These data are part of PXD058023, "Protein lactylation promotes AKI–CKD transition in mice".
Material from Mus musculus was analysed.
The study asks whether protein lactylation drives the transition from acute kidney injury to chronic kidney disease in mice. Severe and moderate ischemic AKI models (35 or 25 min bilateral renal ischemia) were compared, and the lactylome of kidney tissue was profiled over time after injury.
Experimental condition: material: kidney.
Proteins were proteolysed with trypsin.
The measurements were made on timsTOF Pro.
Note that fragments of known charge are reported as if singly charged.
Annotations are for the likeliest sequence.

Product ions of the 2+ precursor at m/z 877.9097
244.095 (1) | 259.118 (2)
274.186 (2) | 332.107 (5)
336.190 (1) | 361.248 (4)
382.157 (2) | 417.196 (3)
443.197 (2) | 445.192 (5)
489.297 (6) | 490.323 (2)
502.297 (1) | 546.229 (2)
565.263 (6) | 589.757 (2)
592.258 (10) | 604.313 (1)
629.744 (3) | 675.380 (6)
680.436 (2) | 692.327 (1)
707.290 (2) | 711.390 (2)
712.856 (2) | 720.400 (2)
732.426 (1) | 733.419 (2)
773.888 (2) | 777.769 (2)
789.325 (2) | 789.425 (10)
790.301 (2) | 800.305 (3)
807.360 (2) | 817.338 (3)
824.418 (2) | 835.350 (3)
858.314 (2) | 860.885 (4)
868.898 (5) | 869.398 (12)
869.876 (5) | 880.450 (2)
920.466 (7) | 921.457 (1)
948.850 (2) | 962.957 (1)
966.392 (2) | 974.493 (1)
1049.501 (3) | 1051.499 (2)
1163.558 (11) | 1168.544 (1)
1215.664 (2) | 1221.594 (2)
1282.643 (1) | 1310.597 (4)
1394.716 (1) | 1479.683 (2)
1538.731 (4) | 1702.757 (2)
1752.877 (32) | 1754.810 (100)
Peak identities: y2 361.248, y3 489.297, y4 675.380, y5 789.425, y6 920.466, y7 1049.501, y8 1163.558, y9 1310.597, y11 1538.731, b3 332.107, b4 445.192, b5 592.258, b7 835.350, b8 966.392, b7-H2O 817.338, a4 417.196, prec-H2O 2+ 868.898, prec-NH3 2+ 869.398, prec 1754.810
Top candidate: SEDLFNEMNWQK(+86.04)K
Estimated confidence: 90%
Modified residues: hydroxyisobutyrylation on K12; Formula: C77H115N19O26S; Bonds covered: 10 of 12; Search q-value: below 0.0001; From protein: Inositol 1,4,5-trisphosphate-gated calcium channel ITPR1 (Itpr1, P11881); Protein's organism: Mus musculus; Measured neutral mass: 1753.805 Da; Residues whose order the peaks leave open: S1-E2, K12-K13